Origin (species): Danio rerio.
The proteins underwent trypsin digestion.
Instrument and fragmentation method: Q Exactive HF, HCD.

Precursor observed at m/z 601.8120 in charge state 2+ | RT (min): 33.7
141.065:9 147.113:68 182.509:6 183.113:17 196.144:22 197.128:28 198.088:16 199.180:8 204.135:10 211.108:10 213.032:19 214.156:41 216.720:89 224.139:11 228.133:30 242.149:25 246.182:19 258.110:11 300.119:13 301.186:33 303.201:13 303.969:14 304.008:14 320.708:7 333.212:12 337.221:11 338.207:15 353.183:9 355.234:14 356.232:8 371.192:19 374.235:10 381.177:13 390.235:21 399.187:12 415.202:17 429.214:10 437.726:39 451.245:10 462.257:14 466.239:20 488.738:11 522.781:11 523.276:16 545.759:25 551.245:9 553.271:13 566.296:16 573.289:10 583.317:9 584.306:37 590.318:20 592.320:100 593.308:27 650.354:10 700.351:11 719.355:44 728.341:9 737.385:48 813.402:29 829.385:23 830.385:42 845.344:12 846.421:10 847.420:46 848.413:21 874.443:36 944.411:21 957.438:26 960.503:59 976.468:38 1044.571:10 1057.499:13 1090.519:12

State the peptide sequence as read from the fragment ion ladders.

The neutral mass of the precursor (m/z 601.8120, 2+) is 1201.609 Da.

Starting from water plus a proton (19.018), the y series reads from the C-terminus:
y1 147.113: +128.095 = K
y2 246.182: +99.069 = V
y3 374.235: +128.053 = Q
y5 650.354: +276.119 = possibly E + F (order not shown)
y6 737.385: +87.031 = S
y7 874.443: +137.058 = H
Final y -> MH+: 328.17 = a gap (residues unknown)

Reading from the N-terminal end, the b series starts at a proton (1.007):
b? 466.239: +465.232 = a gap (residues unknown)
b? 553.271: +87.032 = S
b? 700.351: +147.080 = F
b? 829.385: +129.034 = E
b? 957.438: +128.053 = Q
From the final b ion to the whole peptide (MH+ minus water): 227.17 = possibly K + V (order not shown)

Sequence with mass gaps: [gap 328.17]HSFEQVK.

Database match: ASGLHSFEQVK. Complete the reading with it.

328.17 = ASGL (calculated 328.175)
Total: 1201.609 Da calculated, 1201.609 Da from the precursor.

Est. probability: 99%
Fragment ions:
b2-H2O	141.065
y1	147.113
b3-H2O	198.088
y2	246.182
y3-H2O	356.232
y3	374.235
b8^2	415.202
y7-NH3^2	429.214
y7^2	437.726
b5	466.239
y9^2	522.781
b6	553.271
y10^2	566.296
parent-NH3^2	593.308
y5	650.354
b7	700.351
y6	737.385
b8	829.385
y7	874.443
b9	957.438